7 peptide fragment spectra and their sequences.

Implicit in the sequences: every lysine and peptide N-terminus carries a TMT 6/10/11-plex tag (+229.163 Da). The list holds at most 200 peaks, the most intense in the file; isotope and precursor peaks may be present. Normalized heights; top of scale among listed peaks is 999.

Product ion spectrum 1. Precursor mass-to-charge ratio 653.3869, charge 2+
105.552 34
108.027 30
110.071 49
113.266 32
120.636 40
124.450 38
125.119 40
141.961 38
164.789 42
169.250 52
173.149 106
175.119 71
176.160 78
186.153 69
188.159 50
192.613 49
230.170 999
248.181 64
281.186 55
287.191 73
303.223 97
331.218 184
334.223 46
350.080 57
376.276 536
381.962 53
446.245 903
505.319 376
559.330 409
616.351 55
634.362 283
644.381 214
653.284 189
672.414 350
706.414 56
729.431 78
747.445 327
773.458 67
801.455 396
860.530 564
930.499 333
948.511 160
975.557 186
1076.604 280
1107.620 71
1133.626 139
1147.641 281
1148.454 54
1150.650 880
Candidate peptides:
1) TDLLEEK (95%)
Molecular formula: C52[13C]8H102N10[15N]2O19
Mass error: -0.1 ppm
Neutral mass: 1304.759 Da
Peak identities:
230.170: whole tag
303.223: a1
331.218: b1
376.276: y1
446.245: b2
505.319: y2
559.330: b3
616.351: y3-18
634.362: y3
644.381: precursor-18^2
672.414: b4
729.431: y4-18
747.445: y4
773.458: a5
801.455: b5
860.530: y5
930.499: b6
975.557: y6

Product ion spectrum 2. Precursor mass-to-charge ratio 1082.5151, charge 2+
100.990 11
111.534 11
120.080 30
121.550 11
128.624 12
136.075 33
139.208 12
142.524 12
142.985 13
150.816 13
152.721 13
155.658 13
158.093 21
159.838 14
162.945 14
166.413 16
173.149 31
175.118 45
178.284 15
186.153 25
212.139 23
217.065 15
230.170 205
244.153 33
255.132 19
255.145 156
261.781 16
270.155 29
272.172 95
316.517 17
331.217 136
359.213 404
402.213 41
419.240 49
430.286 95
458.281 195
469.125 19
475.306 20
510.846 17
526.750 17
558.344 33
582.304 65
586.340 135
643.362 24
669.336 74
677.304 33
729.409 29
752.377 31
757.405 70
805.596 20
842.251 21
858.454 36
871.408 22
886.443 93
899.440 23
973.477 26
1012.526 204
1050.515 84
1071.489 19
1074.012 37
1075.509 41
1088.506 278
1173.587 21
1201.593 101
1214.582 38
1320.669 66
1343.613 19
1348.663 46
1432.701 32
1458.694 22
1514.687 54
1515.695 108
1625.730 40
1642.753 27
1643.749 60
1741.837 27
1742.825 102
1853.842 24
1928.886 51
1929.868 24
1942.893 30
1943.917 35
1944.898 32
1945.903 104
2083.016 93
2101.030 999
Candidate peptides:
1) EVQGNESDLFM(ox)SYFPR (99%)
Molecular formula: C93[13C]4H143N22[15N]O31S
Mass error: +0.5 ppm
Neutral mass: 2163.016 Da
Peak identities:
120.080: immonium F
136.075: immonium Y
158.093: y1-17
175.118: y1
230.170: whole tag
255.145: y2-17
272.172: y2
331.217: a1
359.213: b1
402.213: y3-17
419.240: y3
430.286: a2
458.281: b2
558.344: a3
582.304: y4
586.340: b3
643.362: b4
669.336: y5
729.409: a5
752.377: y6-64
757.405: b5
858.454: a6
886.443: b6
899.440: y7-64
973.477: b7
1012.526: y8-64
1050.515: precursor-64^2
1071.489: b8-17
1088.506: b8
1173.587: a9
1201.593: b9
1214.582: y10-64
1320.669: a10
1348.663: b10
1514.687: y13-64
1642.753: y14-64

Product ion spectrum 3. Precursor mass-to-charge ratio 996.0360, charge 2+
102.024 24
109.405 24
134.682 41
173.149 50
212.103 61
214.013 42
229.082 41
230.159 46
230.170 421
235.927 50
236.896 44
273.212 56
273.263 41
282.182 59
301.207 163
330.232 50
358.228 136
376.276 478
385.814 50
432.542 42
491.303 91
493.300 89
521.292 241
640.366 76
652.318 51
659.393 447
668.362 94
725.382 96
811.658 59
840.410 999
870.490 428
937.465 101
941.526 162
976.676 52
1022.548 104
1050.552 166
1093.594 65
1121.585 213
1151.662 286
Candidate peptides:
1) AGYFGDPLAPNPADK (99%)
Molecular formula: C86[13C]8H141N19[15N]2O26
Mass error: +0.4 ppm
Neutral mass: 1990.057 Da
Peak identities:
212.103: internal PN
230.170: whole tag
273.212: a1
282.182: internal PLA
301.207: b1
330.232: a2
358.228: b2
376.276: y1
491.303: y2
493.300: a3
521.292: b3
640.366: a4
659.393: y4
668.362: b4
725.382: b5
840.410: b6
870.490: y6
937.465: b7
941.526: y7
1022.548: a8
1050.552: b8
1093.594: a9
1121.585: b9
1151.662: y9

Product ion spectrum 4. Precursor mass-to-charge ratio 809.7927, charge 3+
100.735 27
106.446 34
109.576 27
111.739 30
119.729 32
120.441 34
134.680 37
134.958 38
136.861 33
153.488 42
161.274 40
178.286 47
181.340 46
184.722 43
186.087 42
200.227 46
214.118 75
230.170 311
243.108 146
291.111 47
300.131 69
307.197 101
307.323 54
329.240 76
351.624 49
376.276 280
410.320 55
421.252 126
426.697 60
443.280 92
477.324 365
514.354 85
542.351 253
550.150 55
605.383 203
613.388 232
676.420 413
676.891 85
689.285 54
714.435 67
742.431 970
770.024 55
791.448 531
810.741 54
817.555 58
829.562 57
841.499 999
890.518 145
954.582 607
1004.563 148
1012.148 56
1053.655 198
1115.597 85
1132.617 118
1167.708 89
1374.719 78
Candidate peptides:
1) VNVAEVLVNQGANVDAQTK (99%)
Molecular formula: C99[13C]8H181N27[15N]2O34
Mass error: +1.1 ppm
Neutral mass: 2426.356 Da
Peak identities:
186.087: internal QG
214.118: internal NV
230.170: whole tag
243.108: internal NQ
300.131: internal NQG
329.240: b1
376.276: y1
443.280: b2
477.324: y2
514.354: a3
542.351: b3
605.383: y3
613.388: b4
676.420: y4
714.435: a5
742.431: b5
791.448: y5
841.499: b6
890.518: y6
954.582: b7
1004.563: y7
1053.655: b8
1115.597: y9-17
1132.617: y9
1374.719: y11

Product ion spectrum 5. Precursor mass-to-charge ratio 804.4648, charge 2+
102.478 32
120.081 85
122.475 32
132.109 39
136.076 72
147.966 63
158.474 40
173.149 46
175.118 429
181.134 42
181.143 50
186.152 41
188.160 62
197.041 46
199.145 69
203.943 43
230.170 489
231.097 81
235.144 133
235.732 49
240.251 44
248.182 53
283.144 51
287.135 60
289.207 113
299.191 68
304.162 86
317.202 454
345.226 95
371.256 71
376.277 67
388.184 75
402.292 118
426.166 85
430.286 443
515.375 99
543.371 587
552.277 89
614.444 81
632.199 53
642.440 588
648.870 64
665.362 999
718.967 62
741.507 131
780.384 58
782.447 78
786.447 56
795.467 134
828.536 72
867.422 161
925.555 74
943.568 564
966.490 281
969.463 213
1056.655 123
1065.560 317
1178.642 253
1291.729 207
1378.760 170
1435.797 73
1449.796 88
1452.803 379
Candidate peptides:
1) SLLVVSDLFTER (99%)
Molecular formula: C70[13C]4H123N16[15N]O22
Mass error: +1.1 ppm
Neutral mass: 1606.915 Da
Peak identities:
120.081: immonium F
175.118: y1
199.145: internal VV
230.170: whole tag
231.097: internal TE
287.135: y2-17
289.207: a1
304.162: y2
317.202: b1
388.184: y3-17
402.292: a2
430.286: b2
515.375: a3
543.371: b3
552.277: y4
614.444: a4
642.440: b4
665.362: y5
741.507: b5
780.384: y6
795.467: precursor-18^2
828.536: b6
867.422: y7
925.555: b7-18
943.568: b7
966.490: y8
1056.655: b8
1065.560: y9
1178.642: y10
1291.729: y11

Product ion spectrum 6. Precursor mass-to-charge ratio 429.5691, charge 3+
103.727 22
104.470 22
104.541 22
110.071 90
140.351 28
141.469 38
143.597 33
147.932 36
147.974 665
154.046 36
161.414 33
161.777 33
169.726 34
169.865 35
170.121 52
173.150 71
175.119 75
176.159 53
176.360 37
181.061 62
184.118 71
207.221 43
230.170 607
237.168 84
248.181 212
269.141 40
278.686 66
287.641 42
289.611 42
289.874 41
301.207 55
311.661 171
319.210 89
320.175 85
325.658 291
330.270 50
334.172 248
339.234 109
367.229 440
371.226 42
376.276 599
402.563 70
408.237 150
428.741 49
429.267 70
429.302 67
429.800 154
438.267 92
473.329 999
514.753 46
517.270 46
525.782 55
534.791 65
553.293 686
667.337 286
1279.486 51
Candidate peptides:
1) HADNM(ox)PK (99%)
Molecular formula: C49[13C]8H93N13[15N]2O16S
Mass error: +0.0 ppm
Neutral mass: 1285.685 Da
Peak identities:
110.071: immonium H
184.118: b1^2
230.170: whole tag
237.168: y2^2
325.658: b4-17^2
334.172: b4^2
339.234: a1
367.229: b1
376.276: y1
408.237: precursor-64^3
438.267: b2
473.329: y2
553.293: b3
667.337: b4

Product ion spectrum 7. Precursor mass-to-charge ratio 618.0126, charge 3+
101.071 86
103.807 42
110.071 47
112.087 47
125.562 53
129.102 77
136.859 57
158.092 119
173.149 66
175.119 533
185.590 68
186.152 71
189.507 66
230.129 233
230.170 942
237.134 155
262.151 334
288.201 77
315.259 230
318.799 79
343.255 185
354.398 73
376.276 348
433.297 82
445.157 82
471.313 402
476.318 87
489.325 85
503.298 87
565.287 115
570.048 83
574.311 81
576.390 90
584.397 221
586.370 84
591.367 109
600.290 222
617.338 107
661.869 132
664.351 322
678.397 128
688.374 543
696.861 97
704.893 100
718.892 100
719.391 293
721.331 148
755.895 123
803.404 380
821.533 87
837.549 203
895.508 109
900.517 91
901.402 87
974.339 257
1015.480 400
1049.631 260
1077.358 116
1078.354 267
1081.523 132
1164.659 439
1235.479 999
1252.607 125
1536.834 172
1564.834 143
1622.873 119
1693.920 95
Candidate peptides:
1) IQIPRPDDASNQIR (99%)
Molecular formula: C76[13C]4H135N24[15N]O25
Mass error: -0.3 ppm
Protein: Vigilin (HDLBP, A0A8P0TEX9)
Protein's organism: Canis lupus
Neutral mass: 1851.016 Da
Peak identities:
101.071: immonium Q
112.087: immonium R-17
158.092: y1-17
175.119: y1
230.170: whole tag
288.201: y2
315.259: a1
343.255: b1
471.313: b2
584.397: b3
661.869: b10^2
688.374: y6
718.892: b11^2
803.404: y7
837.549: b5
901.402: y8-17
1015.480: y9
1049.631: b7
1164.659: b8
1536.834: a12
1564.834: b12

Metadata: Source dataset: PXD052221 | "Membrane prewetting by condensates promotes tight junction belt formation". Source species: Canis lupus familiaris. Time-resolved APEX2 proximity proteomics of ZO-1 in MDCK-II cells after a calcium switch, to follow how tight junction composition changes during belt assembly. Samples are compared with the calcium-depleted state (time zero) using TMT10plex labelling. The peptides result from digestion with trypsin. Instrument | Orbitrap Fusion Lumos.